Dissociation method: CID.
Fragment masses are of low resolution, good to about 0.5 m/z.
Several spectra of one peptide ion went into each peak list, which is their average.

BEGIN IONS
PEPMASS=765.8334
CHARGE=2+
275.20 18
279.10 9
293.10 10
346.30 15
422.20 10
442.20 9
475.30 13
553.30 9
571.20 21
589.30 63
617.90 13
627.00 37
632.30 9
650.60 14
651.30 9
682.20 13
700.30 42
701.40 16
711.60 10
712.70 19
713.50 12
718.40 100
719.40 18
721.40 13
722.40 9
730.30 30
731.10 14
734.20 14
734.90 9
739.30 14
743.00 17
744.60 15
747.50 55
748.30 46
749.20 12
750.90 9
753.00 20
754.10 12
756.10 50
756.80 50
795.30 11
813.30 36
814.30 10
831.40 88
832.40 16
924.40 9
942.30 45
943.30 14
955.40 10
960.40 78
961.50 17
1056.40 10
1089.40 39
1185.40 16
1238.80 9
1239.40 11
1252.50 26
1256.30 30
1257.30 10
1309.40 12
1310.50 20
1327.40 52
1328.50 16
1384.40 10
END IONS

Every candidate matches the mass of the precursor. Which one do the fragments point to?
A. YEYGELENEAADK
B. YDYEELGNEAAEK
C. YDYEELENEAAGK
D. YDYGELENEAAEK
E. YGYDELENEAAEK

Result: C, YDYEELENEAAGK.

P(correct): 99%
Peak assignments: 275.20 -> y(3) | 279.10 -> b(2) | 346.30 -> y(4) | 442.20 -> b(3) | 475.30 -> y(5) | 571.20 -> b(4) | 589.30 -> y(6) | 627.00 -> y(11)^2+ | 682.20 -> b(5)-H2O | 700.30 -> b(5) | 701.40 -> b(5) 13C | 718.40 -> y(7) | 719.40 -> y(7) 13C | 756.80 -> p-H2O^2+ | 795.30 -> b(6)-H2O | 813.30 -> b(6) | 814.30 -> b(6) 13C | 831.40 -> y(8) | 832.40 -> y(8) 13C | 924.40 -> b(7)-H2O | 942.30 -> b(7) | 943.30 -> b(7) 13C | 960.40 -> y(9) | 961.50 -> y(9) 13C | 1056.40 -> b(8) | 1089.40 -> y(10) | 1185.40 -> b(9) | 1239.40 -> b(10)-NH3 | 1252.50 -> y(11) | 1309.40 -> b(11)-H2O | 1310.50 -> b(11)-NH3 | 1327.40 -> b(11) | 1328.50 -> b(11) 13C | 1384.40 -> b(12)